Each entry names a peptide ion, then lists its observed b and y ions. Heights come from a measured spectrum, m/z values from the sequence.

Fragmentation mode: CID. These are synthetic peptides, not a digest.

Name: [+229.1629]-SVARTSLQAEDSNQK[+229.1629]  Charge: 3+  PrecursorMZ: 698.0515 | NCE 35
* 317.202: 9 <b1>
* 322.208: 5 <b4^2+>
* 372.732: 2 <b5^2+>
* 376.276: 31 <y1>
* 416.271: 14 <b2>
* 472.790: 5 <b7^2+>
* 487.308: 21 <b3>
* 504.334: 26 <y2>
* 536.819: 31 <b8^2+>
* 572.338: 21 <b9^2+>
* 618.377: 21 <y3>
* 636.859: 90 <b10^2+>
* 643.409: 3 <b4>
* 705.409: 100 <y4>
* 737.889: 17 <b12^2+>
* 794.910: 34 <b13^2+>
* 803.423: 21 <y12^2+>
* 820.436: 45 <y5>
* 831.489: 3 <b6>
* 838.942: 10 <y13^2+>
* 858.939: 34 <b14^2+>
* 888.476: 16 <y14^2+>
* 944.573: 10 <b7>
* 949.479: 19 <y6>
* 1020.516: 21 <y7>
* 1072.631: 10 <b8>
* 1143.668: 3 <b9>
* 1148.574: 3 <y8>
* 1261.659: 2 <y9>
* 1272.711: 5 <b10>
* 1348.691: 3 <y10>
* 1387.738: 12 <b11>
* 1588.813: 2 <b13>

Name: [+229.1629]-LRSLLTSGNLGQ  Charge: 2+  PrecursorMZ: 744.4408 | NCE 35
* 317.182: 2 <y3>
* 343.254: 2 <b1>
* 457.305: 4 <b6^2+>
* 499.355: 3 <b2>
* 500.821: 3 <b7^2+>
* 529.332: 6 <b8^2+>
* 573.317: 2 <y11^2+>
* 575.278: 1 <y6>
* 586.387: 100 <b3>
* 642.896: 55 <b10^2+>
* 671.406: 86 <b11^2+>
* 676.326: 6 <y7>
* 699.471: 7 <b4>
* 789.410: 2 <y8>
* 812.556: 15 <b5>
* 913.603: 6 <b6>
* 1000.635: 4 <b7>
* 1057.657: 5 <b8>
* 1145.627: 4 <y11>
* 1171.700: 12 <b9>
* 1284.784: 6 <b10>
* 1341.805: 9 <b11>

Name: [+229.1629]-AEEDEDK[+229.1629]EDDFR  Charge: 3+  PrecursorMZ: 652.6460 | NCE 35
* 322.187: 29 <y2>
* 430.250: 1 <b2>
* 437.214: 3 <y3>
* 519.775: 6 <y6^2+>
* 552.241: 2 <y4>
* 559.292: 1 <b3>
* 577.288: 1 <y7^2+>
* 638.327: 1 <b7^2+>
* 641.809: 6 <y8^2+>
* 674.319: 5 <b4>
* 699.323: 1 <y9^2+>
* 702.848: 2 <b8^2+>
* 760.362: 12 <b9^2+>
* 803.362: 1 <b5>
* 817.875: 100 <b10^2+>
* 891.410: 3 <b11^2+>
* 918.389: 6 <b6>

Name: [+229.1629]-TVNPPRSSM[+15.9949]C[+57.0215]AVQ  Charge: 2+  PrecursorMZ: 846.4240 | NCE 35
* 331.218: 18 <b1>
* 430.286: 23 <b2>
* 447.772: 3 <b6^2+>
* 477.213: 2 <y4>
* 526.237: 3 <y9^2+>
* 534.804: 1 <b8^2+>
* 544.329: 71 <b3>
* 608.321: 3 <b9^2+>
* 641.382: 5 <b4>
* 688.337: 10 <b10^2+>
* 711.280: 3 <y6>
* 723.855: 62 <b11^2+>
* 738.435: 1 <b5>
* 773.389: 100 <b12^2+>
* 798.312: 3 <y7>
* 894.536: 5 <b6>
* 954.413: 1 <y8>
* 981.568: 2 <b7>
* 1051.466: 7 <y9>
* 1068.600: 3 <b8>
* 1148.519: 46 <y10>
* 1215.635: 2 <b9>
* 1262.562: 21 <y11>
* 1361.630: 11 <y12>
* 1446.703: 2 <b11>
* 1545.771: 7 <b12>

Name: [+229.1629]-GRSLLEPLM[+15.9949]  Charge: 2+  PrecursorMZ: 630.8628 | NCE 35
* 376.190: 25 <y3>
* 443.293: 75 <b2>
* 491.798: 25 <b7^2+>
* 548.340: 100 <b8^2+>
* 756.493: 12 <b5>
* 885.536: 62 <b6>
* 1095.672: 12 <b8>

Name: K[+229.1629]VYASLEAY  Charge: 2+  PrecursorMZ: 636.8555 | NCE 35
* 253.118: 3 <y2>
* 382.161: 2 <y3>
* 446.279: 4 <b6^2+>
* 457.334: 3 <b2>
* 495.245: 3 <y4>
* 510.800: 34 <b7^2+>
* 546.319: 100 <b8^2+>
* 582.277: 3 <y5>
* 620.397: 4 <b3>
* 691.434: 4 <b4>
* 778.466: 3 <b5>
* 816.377: 2 <y7>
* 891.550: 8 <b6>
* 1020.593: 8 <b7>

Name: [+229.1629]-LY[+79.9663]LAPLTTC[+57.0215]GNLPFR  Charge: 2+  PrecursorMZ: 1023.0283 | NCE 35
* 343.254: 9 <b1>
* 419.240: 11 <y3>
* 532.324: 6 <y4>
* 586.284: 15 <b2>
* 638.329: 1 <y11^2+>
* 646.367: 2 <y5>
* 699.368: 32 <b3>
* 703.389: 7 <y6>
* 770.405: 68 <b4>
* 851.905: 1 <y14^2+>
* 863.419: 10 <y7>
* 867.458: 3 <b5>
* 964.467: 29 <y8>
* 980.542: 22 <b6>
* 1065.515: 19 <y9>
* 1081.590: 1 <b7>
* 1178.599: 4 <y10>
* 1275.651: 100 <y11>
* 1346.688: 25 <y12>
* 1399.689: 1 <b10>
* 1459.773: 12 <y13>
* 1513.732: 5 <b11>
* 1626.816: 13 <b12>
* 1702.802: 8 <y14>
* 1870.938: 4 <b14>